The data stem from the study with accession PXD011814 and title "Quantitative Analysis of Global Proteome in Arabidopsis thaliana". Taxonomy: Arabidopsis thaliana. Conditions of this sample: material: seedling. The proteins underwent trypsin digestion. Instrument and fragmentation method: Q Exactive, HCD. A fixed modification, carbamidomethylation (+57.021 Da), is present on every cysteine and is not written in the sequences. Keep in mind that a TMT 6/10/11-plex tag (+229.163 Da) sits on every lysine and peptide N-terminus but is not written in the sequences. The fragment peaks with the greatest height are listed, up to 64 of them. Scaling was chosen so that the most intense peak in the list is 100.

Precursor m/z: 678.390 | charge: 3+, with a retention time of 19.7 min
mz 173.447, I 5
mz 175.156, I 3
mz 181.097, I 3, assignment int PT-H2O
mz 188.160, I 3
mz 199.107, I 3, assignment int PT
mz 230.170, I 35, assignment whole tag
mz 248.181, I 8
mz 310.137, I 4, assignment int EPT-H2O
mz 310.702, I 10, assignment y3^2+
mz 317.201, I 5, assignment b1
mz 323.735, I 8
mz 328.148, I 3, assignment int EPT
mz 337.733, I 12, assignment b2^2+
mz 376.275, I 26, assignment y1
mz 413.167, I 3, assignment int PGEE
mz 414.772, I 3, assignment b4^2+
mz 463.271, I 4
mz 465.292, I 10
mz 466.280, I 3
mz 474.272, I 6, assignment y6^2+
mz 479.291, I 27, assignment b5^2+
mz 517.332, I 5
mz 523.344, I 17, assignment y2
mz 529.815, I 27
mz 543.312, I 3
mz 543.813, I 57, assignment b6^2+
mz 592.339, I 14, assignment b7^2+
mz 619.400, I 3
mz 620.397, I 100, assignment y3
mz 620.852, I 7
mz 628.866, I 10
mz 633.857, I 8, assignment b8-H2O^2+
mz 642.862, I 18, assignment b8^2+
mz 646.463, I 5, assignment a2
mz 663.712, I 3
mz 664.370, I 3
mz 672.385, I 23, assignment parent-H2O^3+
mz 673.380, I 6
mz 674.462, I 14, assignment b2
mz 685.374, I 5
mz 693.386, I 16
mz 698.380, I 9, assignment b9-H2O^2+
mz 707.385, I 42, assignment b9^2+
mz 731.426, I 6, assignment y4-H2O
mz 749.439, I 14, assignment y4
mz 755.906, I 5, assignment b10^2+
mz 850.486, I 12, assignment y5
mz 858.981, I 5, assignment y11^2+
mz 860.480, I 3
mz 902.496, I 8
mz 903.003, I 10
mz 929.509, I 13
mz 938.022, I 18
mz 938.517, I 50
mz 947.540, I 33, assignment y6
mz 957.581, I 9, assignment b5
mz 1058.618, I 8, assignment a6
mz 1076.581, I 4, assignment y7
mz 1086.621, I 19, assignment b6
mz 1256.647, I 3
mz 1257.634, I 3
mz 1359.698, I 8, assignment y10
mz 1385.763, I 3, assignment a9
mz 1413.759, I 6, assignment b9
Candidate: SKPGEEPTEPFK (prob. 99%)
Chemical formula: C84[13C]12H152N17[15N]3O27 | Theoretical neutral mass: 2032.1449 Da | Matched intensity: 71% | Bond coverage: 10 of 11 | Observed mass: 2032.148 Da | Residues whose order the peaks leave open: P3-G4